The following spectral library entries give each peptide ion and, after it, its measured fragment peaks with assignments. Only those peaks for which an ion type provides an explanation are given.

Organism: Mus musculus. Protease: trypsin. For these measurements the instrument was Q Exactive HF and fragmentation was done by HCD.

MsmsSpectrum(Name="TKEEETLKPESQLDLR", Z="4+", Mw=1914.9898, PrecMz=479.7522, data={158.092: (12, "y1-NH3"), 175.118: (41, "y1"), 199.107: (11, "internal PE-CO"), 227.101: (16, "internal PE"), 230.149: (11, "b2"), 271.175: (7, "y2-NH3"), 288.202: (100, "y2"), 359.189: (7, "b3"), 403.229: (42, "y3"), 516.311: (22, "y4"), 627.343: (11, "y5-NH3"), 644.378: (5, "y5"), 831.416: (6, "b7"), 940.464: (6, "y8-NH3")})
How sure: 98%